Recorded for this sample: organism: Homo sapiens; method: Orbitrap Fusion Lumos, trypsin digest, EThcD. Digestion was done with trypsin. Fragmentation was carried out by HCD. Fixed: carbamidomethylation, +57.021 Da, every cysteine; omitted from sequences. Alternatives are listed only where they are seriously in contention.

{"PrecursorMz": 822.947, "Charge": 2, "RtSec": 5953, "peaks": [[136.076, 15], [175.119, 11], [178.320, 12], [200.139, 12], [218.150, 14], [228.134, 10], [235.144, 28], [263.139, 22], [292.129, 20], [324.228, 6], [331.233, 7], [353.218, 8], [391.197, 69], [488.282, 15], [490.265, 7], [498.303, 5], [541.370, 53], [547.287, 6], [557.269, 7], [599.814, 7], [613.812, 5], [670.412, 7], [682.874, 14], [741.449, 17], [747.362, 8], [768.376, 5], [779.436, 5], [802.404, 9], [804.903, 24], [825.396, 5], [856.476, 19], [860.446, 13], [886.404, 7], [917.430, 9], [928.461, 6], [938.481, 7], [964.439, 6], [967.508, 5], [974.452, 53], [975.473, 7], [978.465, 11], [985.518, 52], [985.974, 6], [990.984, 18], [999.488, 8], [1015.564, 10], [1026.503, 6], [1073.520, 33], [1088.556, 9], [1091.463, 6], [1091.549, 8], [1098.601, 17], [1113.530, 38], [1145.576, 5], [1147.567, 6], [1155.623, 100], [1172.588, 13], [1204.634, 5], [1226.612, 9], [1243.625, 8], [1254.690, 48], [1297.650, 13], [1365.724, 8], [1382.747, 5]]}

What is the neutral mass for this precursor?
In daltons, 1643.879, from (m/z − 1.00728) × 2.

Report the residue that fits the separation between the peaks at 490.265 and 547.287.
The residue mass of glycine (G) is 57.021, which matches the gap of 57.022.

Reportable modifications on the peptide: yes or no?
Modifications to report: none.

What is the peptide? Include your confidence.
- VYQVGIEDAEPLIAK | almost certain

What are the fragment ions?
1155.623  y11
391.197  b3
541.370  y5
985.518  y9
1254.690  y12
235.144  a2
263.139  b2
292.129  YQ internal
856.476  y8
1098.601  y10
741.449  y7
136.076  imm(Y)
218.150  y2
682.874  y13-H2O^2
200.139  y2-H2O
228.134  QV internal
1365.724  y13-NH3
490.265  b4
670.412  y6
975.473  b9
331.233  y3
547.287  b5
324.228  PLI internal
967.508  y9-H2O
1382.747  y13
Likely interfering peptide: YLNGHSDVIGGIAVVGDNAELAER, charge 3, m/z 823.75; its peaks: y1 175.119, y4 488.282, y7 802.404, b8 886.404, y8 917.430, y9 974.452, b9 999.488, y10 1073.520, b11 1113.530, y11 1172.588, b12 1226.612, y12 1243.625, b13 1297.650